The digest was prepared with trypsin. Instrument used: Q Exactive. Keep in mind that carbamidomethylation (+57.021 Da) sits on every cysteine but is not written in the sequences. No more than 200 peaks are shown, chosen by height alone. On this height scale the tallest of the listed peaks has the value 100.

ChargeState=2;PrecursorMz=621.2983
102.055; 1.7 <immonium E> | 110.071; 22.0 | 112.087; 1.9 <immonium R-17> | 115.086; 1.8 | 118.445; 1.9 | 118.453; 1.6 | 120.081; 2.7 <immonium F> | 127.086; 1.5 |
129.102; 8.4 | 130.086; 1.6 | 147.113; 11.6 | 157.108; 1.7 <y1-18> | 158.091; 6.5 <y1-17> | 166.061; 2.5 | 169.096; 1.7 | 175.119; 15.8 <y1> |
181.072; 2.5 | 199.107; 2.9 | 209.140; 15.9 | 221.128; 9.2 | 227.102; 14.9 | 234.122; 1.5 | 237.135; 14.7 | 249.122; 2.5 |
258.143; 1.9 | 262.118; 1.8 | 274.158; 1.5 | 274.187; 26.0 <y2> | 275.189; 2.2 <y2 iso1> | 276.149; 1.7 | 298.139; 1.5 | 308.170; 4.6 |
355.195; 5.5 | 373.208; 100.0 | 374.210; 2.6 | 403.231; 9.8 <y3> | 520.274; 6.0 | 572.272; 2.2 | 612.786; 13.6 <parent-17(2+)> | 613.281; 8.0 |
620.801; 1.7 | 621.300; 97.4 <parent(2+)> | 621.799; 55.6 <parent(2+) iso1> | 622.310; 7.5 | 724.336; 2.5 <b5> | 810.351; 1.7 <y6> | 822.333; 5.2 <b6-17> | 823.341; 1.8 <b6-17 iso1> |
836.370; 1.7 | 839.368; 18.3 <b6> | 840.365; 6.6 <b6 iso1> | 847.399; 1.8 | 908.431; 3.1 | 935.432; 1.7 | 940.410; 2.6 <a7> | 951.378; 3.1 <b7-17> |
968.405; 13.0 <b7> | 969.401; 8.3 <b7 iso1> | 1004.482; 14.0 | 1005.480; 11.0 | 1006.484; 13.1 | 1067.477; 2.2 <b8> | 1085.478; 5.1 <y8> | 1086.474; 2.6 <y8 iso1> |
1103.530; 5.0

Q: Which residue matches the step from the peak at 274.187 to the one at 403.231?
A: It works out to 129.044, which fits glutamate (E) (residue mass 129.043).

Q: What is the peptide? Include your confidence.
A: RFQYEDEVR (confidence 0.99)

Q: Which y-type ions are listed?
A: y1, y2, y3, y6 and y8.

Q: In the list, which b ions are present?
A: b5, b6, b7 and b8.

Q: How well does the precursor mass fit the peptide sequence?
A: Error -1.3 ppm vs. calculated m/z 621.2991.